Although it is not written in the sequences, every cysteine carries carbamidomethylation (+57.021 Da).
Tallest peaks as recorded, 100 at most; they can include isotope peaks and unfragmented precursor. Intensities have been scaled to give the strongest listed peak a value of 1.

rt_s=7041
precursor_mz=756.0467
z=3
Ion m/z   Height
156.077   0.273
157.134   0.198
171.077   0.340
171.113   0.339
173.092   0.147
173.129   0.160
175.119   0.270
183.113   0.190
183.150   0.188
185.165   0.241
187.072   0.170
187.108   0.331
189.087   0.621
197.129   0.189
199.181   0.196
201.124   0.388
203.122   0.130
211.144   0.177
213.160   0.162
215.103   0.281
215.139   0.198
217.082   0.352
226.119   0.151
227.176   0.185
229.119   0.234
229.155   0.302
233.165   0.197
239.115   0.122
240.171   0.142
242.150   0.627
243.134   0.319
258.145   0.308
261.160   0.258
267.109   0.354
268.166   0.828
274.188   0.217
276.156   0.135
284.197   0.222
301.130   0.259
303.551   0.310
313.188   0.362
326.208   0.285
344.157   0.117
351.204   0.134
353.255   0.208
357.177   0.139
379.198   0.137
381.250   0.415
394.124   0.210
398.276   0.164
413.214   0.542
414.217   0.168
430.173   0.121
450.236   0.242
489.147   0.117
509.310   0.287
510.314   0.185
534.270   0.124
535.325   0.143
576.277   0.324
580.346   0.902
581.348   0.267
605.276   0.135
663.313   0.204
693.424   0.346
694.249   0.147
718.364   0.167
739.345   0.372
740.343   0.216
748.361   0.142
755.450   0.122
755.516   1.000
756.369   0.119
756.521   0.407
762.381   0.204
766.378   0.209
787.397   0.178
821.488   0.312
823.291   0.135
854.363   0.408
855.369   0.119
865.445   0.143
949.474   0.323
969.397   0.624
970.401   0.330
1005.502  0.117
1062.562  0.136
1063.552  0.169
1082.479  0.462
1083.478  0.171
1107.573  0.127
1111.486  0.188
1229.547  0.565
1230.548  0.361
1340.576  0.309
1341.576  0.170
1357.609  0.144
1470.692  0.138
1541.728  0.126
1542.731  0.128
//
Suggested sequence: SEPGLLKAIQFLDDYYHEK, probability 90%
Bond coverage: 12 of 18; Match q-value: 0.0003; Measured neutral mass: 2265.118 Da
Marked peaks:
ion	m/z
int(PGL)	268.166
y7+	969.397
a2+	189.087
y9+	1229.547
y3+	413.214
y8+	1082.479
int(PGLL)	381.250
y6+	854.363
y5+	739.345
int(AIQ)	313.188
y9+ isotope	1230.548
b2+	217.082
y7+ isotope	970.401
y4+	576.277
y10-NH3+	1340.576
y2-H2O+	258.145
int(GLL)	284.197
y5+ isotope	740.343
int(DDY)	394.124
y8+ isotope	1083.478
y10-NH3+ isotope	1341.576
y3+ isotope	414.217
y10+	1357.609
y11+	1470.692
y2+	276.156
y12+ isotope	1542.731
y12+	1541.728
int(YHE)	430.173
y6+ isotope	855.369

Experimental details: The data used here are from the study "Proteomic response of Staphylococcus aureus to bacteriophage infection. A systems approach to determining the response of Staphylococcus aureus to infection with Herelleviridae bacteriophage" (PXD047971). The sample comes from Staphylococcus aureus. Recorded for this sample: strain: SA191REV (sequence type 239); material: cells; medium: LB. Digested with trypsin. The instrument in this experiment was Q Exactive HF.